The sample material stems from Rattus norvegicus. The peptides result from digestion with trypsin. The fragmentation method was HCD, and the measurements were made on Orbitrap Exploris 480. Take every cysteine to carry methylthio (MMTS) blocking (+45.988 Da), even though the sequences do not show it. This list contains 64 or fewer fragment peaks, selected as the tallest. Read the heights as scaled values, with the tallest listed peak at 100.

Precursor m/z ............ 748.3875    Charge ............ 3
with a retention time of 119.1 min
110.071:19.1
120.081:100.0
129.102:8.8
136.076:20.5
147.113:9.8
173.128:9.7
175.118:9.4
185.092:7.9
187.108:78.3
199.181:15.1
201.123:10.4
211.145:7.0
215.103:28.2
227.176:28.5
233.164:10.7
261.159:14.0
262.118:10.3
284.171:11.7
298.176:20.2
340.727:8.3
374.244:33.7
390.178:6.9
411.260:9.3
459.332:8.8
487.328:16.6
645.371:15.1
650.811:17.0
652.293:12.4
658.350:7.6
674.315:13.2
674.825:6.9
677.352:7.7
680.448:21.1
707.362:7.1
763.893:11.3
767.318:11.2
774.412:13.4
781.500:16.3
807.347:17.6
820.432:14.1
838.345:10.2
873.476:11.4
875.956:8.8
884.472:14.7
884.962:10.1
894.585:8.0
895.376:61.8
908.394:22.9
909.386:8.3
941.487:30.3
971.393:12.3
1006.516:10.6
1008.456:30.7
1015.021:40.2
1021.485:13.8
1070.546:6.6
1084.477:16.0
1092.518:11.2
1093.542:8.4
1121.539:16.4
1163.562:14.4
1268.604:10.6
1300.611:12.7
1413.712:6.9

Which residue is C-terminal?
Residue: lysine (K).

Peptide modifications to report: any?
No.

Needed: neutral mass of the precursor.
In daltons, 2242.141, from (m/z − 1.00728) × 3.

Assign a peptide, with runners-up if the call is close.
DVFNQLLIHAALTCTSSVHK
Est. probability: 0.99
Close rivals: none found

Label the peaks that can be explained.
120.081 → immonium F
187.108 → a2
1015.021 → y18^2+
941.487 → y17^2+
227.176 → internal LL
215.103 → b2
908.394 → y8
110.071 → immonium H
807.347 → y7
650.811 → y12^2+
199.181 → internal LL-CO
884.472 → y16^2+
1163.562 → y11
820.432 → y15^2+
1021.485 → y9
1300.611 → y12
284.171 → y2
763.893 → y14^2+
1092.518 → y10
1006.516 → y18-NH3^2+
262.118 → internal FN
147.113 → y1
129.102 → y1-H2O
875.956 → y16-NH3^2+
658.350 → y6
707.362 → y13^2+
1413.712 → y13
390.178 → internal FNQ